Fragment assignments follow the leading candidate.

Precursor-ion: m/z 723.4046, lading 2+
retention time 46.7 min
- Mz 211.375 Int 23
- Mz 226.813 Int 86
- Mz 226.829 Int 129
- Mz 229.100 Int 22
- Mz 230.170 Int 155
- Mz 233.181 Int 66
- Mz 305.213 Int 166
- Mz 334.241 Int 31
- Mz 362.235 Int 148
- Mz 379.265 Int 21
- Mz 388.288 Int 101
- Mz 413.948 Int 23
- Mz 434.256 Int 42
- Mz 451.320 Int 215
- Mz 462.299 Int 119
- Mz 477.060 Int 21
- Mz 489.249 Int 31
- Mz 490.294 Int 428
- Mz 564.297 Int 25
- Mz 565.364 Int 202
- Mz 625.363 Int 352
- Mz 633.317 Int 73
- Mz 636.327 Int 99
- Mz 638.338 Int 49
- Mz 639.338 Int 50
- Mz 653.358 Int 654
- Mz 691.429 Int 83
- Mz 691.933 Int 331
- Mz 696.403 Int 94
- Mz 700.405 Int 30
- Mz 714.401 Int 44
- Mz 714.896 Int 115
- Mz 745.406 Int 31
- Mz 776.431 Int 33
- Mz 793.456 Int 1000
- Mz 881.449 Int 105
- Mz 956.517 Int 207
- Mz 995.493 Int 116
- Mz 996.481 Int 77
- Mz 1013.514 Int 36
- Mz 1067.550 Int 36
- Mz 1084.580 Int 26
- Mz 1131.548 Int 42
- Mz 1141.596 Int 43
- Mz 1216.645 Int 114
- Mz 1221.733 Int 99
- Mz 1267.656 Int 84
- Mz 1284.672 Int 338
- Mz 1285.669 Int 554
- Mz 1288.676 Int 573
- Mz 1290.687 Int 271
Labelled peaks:
793.456,y4
653.358,b3
490.294,b2
625.363,a3
451.320,y1
956.517,y5
565.364,y2
305.213,cleaved tag
362.235,b1
462.299,a2
995.493,b6
714.896,prec-NH3++
881.449,b5
636.327,b3-NH3
696.403,y3
714.401,prec-H2O++
1067.550,y6-NH3
776.431,y4-NH3
334.241,a1
1084.580,y6
229.100,internal-PM
Peptide call: [TMTpro]-GQYPMNK[TMTpro]
Match probability: 99%
Monoisotopic mass: 1444.7994 Da; Precursor mass error: -3.3 ppm; Intensity explained: 54%; Bond coverage: 6 of 6; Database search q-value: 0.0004; Observed mass: 1444.795 Da

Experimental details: Protease for the digest: trypsin. Which instrument? Orbitrap Fusion Lumos.